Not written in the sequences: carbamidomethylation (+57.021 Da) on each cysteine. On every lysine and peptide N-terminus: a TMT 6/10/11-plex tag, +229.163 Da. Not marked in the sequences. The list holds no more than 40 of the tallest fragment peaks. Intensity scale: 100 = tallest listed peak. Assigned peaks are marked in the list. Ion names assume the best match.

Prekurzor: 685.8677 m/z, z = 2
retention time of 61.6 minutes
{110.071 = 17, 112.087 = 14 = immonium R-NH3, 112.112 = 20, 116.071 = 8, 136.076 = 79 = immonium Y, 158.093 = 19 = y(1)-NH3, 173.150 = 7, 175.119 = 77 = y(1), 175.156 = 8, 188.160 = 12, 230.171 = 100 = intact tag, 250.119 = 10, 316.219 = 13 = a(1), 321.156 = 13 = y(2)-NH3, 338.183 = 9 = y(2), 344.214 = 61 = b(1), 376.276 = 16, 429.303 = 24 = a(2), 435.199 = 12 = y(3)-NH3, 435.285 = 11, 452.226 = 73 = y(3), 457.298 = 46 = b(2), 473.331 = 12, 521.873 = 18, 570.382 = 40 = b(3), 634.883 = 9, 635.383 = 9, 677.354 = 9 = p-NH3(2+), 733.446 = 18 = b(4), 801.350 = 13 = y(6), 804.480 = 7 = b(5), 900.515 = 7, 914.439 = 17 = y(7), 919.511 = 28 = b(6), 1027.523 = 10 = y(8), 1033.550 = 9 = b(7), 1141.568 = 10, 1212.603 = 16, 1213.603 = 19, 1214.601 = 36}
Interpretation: NIIYADNYR - confident, 99%
Chemical formula: C59[13C]4H96N15[15N]O18
Mass error: +1.1 ppm
Cleavages seen: 8 of 8
Order not shown by the fragments: none

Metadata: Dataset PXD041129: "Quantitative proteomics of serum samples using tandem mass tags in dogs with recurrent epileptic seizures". Sample source (organism): Canis lupus. Serum proteomes of dogs were compared across four groups: healthy controls, idiopathic epilepsy with antiepileptic medication, idiopathic epilepsy without medication, and structural epilepsy. Samples were labeled with TMT six-plex and pooled with an internal standard. Recorded for this sample: material: serum. Digestion: trypsin. Tandem mass spectra were obtained on Q Exactive.